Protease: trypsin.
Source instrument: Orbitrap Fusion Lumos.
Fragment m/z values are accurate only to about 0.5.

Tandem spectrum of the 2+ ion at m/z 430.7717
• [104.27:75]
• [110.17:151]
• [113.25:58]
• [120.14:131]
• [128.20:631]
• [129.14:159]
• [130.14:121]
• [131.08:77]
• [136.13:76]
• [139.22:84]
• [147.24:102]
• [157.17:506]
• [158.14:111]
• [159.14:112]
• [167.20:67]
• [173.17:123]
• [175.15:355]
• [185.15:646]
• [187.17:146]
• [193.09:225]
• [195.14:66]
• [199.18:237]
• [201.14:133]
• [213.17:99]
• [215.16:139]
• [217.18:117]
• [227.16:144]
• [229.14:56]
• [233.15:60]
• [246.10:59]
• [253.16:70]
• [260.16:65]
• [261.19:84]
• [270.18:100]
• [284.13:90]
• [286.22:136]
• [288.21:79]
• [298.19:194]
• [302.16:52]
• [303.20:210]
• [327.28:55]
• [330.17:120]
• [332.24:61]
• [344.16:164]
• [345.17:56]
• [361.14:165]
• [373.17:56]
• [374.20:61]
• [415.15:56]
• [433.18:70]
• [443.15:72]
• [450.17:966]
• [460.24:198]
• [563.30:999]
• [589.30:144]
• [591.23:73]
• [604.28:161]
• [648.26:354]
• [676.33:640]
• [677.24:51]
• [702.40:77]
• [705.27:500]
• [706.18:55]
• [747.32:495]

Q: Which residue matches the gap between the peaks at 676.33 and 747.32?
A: Here the gap is 70.99, a match for alanine (A) with its residue mass of 71.04.

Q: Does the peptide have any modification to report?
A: None.

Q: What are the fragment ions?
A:
m/z 175.15: y1
m/z 303.20: y3
m/z 450.17: y4
m/z 563.30: y5
m/z 676.33: y6
m/z 747.32: y7
m/z 374.20: y7²⁺
m/z 185.15: b2
m/z 298.19: b3
m/z 215.16: y2-NH3
m/z 286.22: y3-NH3
m/z 433.18: y4-NH3
m/z 167.20: b2-H2O
m/z 157.17: a2
m/z 270.18: a3
m/z 120.14: immonium F
m/z 677.24: y6 M+1

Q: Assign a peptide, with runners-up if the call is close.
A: LAILFAGR, probability 0.99

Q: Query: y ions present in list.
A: y1, y3, y4, y5, y6 and y7.

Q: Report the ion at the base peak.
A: The identity of the m/z 563.30 peak is y5: the last 5 residues (LFAGR), charge 1+.

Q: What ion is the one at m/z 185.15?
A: The ion b2 gives the peak at m/z 185.15; it corresponds to the first 2 residues (LA), charge 1+.

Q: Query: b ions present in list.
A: b2 and b3.